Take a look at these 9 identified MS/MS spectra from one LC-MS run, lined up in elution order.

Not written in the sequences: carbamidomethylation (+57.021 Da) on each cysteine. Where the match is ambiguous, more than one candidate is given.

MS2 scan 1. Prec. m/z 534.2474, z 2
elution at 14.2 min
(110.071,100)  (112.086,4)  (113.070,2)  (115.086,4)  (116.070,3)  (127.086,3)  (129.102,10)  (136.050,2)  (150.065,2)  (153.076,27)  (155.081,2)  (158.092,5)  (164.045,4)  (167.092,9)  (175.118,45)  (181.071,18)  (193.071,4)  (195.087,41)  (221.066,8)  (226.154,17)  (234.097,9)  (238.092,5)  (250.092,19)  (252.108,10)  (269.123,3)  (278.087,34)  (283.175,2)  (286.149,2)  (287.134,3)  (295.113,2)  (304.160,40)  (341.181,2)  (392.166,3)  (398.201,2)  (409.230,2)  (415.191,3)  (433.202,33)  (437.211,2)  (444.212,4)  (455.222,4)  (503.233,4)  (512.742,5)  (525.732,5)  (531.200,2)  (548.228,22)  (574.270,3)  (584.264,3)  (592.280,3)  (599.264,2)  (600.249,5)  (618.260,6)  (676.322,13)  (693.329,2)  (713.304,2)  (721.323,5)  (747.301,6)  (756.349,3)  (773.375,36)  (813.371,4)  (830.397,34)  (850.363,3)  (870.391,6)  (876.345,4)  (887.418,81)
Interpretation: [+43.0058]-HGGPKDEER
Match confidence: near certain
Close rivals: none found
Assignments:
110.071  Imm-H
112.086  Imm-R-NH3
127.086  internal GP-CO
153.076  a1
155.081  internal GP
158.092  y1-NH3
175.118  y1
181.071  b1
226.154  internal PK
238.092  b2
283.175  internal GPK
286.149  y2-H2O
287.134  y2-NH3
295.113  b3
304.160  y2
341.181  internal PKD
392.166  b4
398.201  internal GPKD
415.191  y3-H2O
433.202  y3
444.212  y8++
503.233  b5-NH3
525.732  p-NH3++
531.200  y4-NH3
548.228  y4
599.264  internal PKDEE
618.260  b6-NH3
676.322  y5
747.301  b7-NH3
756.349  y6-NH3
773.375  y6
813.371  y7-NH3
830.397  y7
870.391  y8-NH3
876.345  b8-NH3
887.418  y8

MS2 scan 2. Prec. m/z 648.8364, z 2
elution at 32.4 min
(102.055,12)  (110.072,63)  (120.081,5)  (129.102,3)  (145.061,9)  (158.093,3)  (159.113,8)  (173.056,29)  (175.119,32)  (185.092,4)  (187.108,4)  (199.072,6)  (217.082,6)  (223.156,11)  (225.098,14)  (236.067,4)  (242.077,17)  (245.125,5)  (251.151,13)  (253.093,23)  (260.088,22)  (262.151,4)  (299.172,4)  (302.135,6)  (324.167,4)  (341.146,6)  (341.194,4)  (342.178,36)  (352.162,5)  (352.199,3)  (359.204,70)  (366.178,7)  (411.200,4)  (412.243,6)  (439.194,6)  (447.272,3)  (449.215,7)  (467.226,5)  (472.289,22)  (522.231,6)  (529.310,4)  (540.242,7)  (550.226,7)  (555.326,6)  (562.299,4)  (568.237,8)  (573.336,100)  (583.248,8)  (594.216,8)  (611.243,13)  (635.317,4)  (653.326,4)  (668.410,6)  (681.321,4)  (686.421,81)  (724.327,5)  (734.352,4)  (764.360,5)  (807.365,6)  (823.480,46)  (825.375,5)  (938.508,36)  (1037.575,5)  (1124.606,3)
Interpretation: [+43.0058]-ESVDHLTIPSR
Match confidence: near certain
Close rivals: none found
Assignments:
102.055  Imm-E
110.072  Imm-H
145.061  a1
158.093  y1-NH3
159.113  internal SV-CO
173.056  b1
175.119  y1
185.092  internal PS
187.108  internal SV
223.156  internal HL-CO
225.098  internal DH-CO
242.077  b2-H2O
245.125  y2-NH3
251.151  internal HL
253.093  internal DH
260.088  b2
262.151  y2
302.135  internal SVD
341.146  b3-H2O
341.194  y3-H2O
342.178  y3-NH3
352.162  internal VDH
352.199  internal HLT
359.204  y3
366.178  internal DHL
412.243  y7++
439.194  internal SVDH
467.226  internal DHLT
472.289  y4
555.326  y5-H2O
573.336  y5
583.248  a5
611.243  b5
668.410  y6-H2O
686.421  y6
724.327  b6
807.365  b7-H2O
823.480  y7
825.375  b7
938.508  y8
1037.575  y9
1124.606  y10

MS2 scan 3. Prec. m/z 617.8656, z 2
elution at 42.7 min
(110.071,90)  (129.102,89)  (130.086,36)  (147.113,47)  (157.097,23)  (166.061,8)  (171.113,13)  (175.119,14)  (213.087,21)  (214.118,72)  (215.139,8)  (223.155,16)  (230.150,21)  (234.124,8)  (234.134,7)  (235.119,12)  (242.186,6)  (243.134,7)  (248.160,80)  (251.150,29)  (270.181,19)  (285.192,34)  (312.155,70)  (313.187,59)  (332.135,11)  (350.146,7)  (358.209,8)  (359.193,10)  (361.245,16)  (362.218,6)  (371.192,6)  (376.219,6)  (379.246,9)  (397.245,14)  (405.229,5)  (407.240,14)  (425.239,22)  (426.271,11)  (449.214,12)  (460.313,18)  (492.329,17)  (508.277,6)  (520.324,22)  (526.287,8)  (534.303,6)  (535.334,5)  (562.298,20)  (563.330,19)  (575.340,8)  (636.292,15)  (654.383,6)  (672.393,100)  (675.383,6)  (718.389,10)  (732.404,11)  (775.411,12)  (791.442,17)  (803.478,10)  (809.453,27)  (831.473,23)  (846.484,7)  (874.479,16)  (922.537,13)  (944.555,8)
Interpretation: [+43.0058]-LGVLHPDVITK
Match confidence: near certain
Close rivals: none found
Assignments:
110.071  Imm-H
129.102  a1
130.086  y1-NH3
147.113  y1
157.097  b1
213.087  internal PD
214.118  b2
215.139  internal IT
223.155  internal LH-CO
230.150  y2-H2O
235.119  internal HP
248.160  y2
251.150  internal LH
270.181  internal GVL
285.192  a3
312.155  internal PDV
313.187  b3
350.146  internal HPD
361.245  y3
405.229  y7++
407.240  internal GVLH
425.239  internal PDVI
426.271  b4
449.214  internal HPDV
460.313  y4
526.287  internal PDVIT
535.334  a5
563.330  b5
575.340  y5
654.383  y6-H2O
672.393  y6
775.411  b7
791.442  y7-H2O
809.453  y7
846.484  a8
874.479  b8
922.537  y8

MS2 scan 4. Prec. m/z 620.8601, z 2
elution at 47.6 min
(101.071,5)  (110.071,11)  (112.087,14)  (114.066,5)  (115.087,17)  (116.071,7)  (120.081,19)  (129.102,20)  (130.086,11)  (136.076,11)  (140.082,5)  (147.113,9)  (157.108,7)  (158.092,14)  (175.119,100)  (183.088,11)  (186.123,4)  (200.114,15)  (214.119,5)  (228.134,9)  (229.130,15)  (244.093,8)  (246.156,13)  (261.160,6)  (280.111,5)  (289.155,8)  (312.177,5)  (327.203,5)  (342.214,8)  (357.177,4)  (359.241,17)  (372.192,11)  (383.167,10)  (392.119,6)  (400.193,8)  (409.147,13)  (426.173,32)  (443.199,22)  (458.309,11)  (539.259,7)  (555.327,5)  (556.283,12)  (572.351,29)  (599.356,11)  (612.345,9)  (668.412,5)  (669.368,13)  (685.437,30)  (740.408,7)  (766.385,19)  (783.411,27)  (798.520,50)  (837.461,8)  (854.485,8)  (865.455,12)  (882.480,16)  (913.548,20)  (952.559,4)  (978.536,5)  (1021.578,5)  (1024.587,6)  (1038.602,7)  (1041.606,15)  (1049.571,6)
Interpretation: [+43.0058]-RQDLLNVLAR
Match confidence: near certain
Close rivals: none found
Assignments:
101.071  Imm-Q
112.087  Imm-R-NH3
157.108  y1-H2O
158.092  y1-NH3
175.119  y1
186.123  internal NV-CO
200.114  b1
214.119  internal NV
228.134  internal LN
229.130  y2-NH3
244.093  internal QD
246.156  y2
327.203  internal LNV
342.214  y3-NH3
357.177  internal QDL
359.241  y3
426.173  b3-NH3
443.199  b3
458.309  y4
539.259  b4-NH3
555.327  y5-NH3
556.283  b4
572.351  y5
612.345  p-NH3++
668.412  y6-NH3
669.368  b5
685.437  y6
766.385  b6-NH3
783.411  b6
798.520  y7
854.485  a7
865.455  b7-NH3
882.480  b7
913.548  y8
978.536  b8-NH3
1024.587  y9-NH3
1041.606  y9
1049.571  b9-NH3

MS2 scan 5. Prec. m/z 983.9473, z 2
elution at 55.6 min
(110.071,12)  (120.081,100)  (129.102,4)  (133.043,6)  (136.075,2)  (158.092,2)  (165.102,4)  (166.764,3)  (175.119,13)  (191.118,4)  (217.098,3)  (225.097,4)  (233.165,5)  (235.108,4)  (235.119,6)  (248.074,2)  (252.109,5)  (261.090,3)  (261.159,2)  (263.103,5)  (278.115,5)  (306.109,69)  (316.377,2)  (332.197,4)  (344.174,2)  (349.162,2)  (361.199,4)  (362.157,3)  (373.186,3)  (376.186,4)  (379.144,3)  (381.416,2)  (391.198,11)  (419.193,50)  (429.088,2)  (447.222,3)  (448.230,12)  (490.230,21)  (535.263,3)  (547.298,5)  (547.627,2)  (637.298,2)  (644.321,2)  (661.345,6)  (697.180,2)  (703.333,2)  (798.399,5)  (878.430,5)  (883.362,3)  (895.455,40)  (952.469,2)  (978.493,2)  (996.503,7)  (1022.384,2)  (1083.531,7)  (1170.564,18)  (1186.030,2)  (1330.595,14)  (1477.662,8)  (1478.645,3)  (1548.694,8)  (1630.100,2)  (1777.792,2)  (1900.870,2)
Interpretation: [+43.0058]-DFIAFCSSTPHNVSWR
Match confidence: near certain
Close rivals: none found
Assignments:
110.071  Imm-H
120.081  Imm-F
133.043  Imm-C(cam)
158.092  y1-NH3
175.119  y1
233.165  internal FI-CO
235.119  internal PH
252.109  internal HN
261.159  internal FI
278.115  a2
306.109  b2
332.197  internal FIA
344.174  y2-NH3
349.162  internal PHN
361.199  y2
373.186  internal VSW
379.144  internal AFC
391.198  a3
419.193  b3
448.230  y3
490.230  b4
535.263  internal PHNVS
547.298  y4
637.298  b5
644.321  y5-NH3
661.345  y5
798.399  y6
878.430  y7-NH3
895.455  y7
978.493  y8-H2O
996.503  y8
1083.531  y9
1170.564  y10
1330.595  y11
1477.662  y12
1548.694  y13

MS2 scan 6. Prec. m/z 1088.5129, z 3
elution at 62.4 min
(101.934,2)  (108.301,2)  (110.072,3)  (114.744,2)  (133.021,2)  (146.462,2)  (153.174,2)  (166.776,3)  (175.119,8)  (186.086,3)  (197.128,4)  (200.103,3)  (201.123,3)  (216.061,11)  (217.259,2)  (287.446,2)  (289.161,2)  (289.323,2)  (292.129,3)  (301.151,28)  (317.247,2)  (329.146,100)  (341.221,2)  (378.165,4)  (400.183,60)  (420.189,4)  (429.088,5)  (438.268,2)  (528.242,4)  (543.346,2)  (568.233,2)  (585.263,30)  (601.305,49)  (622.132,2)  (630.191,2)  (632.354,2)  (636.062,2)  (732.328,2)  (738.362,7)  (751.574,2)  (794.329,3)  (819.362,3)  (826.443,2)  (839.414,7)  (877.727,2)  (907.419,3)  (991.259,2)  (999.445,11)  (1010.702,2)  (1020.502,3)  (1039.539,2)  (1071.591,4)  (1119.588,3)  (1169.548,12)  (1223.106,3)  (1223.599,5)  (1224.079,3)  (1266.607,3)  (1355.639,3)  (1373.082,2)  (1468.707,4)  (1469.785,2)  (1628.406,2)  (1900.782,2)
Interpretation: [+43.0058]-GDLAQGFSPVIQGHTDELWGLCTHPSQNR
Match confidence: near certain
Close rivals: none found
Assignments:
110.072  Imm-H
175.119  y1
186.086  internal QG
197.128  internal PV
200.103  internal AQ
216.061  b2
289.161  y2
292.129  internal GFS
329.146  b3
341.221  internal VIQ
400.183  b4
420.189  internal QGFS
438.268  internal PVIQ
528.242  b5
568.233  b6-NH3
585.263  b6
601.305  y5
632.354  internal PVIQGH
732.328  b7
738.362  y6
819.362  b8
839.414  y7
907.419  y15++
999.445  y8
1169.548  y10
1223.106  y21++
1223.599  y21++ 13C
1266.607  y22++
1355.639  y11
1468.707  y12

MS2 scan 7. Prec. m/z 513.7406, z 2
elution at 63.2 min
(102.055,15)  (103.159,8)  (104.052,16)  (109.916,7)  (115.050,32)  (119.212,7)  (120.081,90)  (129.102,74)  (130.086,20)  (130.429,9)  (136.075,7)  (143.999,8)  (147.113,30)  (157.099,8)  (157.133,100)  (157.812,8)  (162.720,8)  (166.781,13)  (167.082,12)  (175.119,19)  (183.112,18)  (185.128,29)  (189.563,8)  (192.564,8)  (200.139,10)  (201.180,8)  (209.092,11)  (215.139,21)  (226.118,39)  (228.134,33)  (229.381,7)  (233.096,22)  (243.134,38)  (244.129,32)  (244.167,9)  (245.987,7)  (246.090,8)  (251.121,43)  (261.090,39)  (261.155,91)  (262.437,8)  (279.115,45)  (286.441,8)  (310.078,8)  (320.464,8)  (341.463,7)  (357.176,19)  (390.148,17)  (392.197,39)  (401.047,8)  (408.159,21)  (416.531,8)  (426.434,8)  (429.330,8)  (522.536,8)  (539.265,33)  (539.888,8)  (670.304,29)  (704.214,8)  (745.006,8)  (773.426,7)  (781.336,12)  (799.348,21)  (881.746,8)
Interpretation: [+43.0058]-AIEMFMNK
Match confidence: near certain
Close rivals: none found
Assignments:
102.055  Imm-E
104.052  Imm-M
115.050  b1
120.081  Imm-F
129.102  y1-H2O
130.086  y1-NH3
147.113  y1
200.139  a2
228.134  b2
244.129  y2-NH3
261.155  y2
357.176  b3
390.148  internal EMF-H2O
392.197  y3
408.159  internal EMF
539.265  y4
670.304  y5
781.336  y6-H2O
799.348  y6

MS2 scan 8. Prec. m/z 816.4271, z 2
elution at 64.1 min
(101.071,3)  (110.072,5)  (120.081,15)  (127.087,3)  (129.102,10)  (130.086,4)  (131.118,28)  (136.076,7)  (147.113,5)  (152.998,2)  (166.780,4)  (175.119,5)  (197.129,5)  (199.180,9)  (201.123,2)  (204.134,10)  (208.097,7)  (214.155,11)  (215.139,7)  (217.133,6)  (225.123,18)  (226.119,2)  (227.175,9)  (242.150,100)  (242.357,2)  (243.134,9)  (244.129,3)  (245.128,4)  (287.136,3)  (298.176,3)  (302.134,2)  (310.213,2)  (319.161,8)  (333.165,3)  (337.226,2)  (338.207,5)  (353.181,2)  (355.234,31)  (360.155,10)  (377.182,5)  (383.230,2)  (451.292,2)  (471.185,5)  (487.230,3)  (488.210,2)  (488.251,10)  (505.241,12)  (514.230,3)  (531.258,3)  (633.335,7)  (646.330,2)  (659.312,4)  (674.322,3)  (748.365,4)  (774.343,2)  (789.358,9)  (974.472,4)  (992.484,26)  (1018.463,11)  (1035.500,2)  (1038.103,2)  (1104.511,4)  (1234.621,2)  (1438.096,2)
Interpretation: [+43.0058]-LQLLEPFDKWDGK
Match confidence: very likely
Close rivals: none found
Assignments:
101.071  Imm-Q
120.081  Imm-F
129.102  a1
130.086  y1-NH3
147.113  y1
204.134  y2
302.134  y3-NH3
319.161  y3
355.234  internal QLL
360.155  internal PFD
487.230  y4-H2O
488.210  y4-NH3
488.251  internal PFDK
505.241  y4
633.335  y5
748.365  y6
789.358  internal PFDKWD
974.472  y8-H2O
992.484  y8
1234.621  y10

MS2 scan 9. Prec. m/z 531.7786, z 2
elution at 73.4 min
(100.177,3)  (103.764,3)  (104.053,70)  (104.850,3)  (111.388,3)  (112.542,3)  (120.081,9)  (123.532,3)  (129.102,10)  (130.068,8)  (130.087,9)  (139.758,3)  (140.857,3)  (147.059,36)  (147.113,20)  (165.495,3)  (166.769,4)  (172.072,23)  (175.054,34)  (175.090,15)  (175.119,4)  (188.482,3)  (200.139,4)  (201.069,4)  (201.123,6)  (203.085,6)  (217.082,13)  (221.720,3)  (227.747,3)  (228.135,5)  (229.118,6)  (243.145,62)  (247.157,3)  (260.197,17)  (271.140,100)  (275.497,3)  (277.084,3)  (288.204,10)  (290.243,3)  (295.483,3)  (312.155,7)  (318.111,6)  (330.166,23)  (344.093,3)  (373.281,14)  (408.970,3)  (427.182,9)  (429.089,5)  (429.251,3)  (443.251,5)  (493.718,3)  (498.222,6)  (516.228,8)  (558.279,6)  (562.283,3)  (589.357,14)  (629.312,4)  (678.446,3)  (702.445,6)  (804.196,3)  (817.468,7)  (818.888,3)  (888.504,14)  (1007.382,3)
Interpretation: [+43.0058]-MADLSELLK
Match confidence: near certain
Close rivals: none found
Assignments:
104.053  Imm-M
129.102  y1-H2O
130.087  y1-NH3
147.059  a1
147.113  y1
175.054  b1
260.197  y2
312.155  internal LSE-H2O
330.166  internal LSE
373.281  y3
443.251  internal LSEL
589.357  y5
702.445  y6
817.468  y7
888.504  y8

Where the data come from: The sample under study is from Homo sapiens. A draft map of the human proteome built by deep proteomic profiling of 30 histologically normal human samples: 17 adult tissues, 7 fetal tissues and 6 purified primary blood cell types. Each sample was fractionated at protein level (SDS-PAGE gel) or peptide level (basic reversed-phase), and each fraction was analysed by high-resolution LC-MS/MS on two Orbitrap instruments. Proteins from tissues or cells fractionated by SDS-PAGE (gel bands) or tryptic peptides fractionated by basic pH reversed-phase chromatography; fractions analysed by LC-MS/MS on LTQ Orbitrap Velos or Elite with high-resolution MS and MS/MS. Protease: trypsin. Acquired with HCD fragmentation.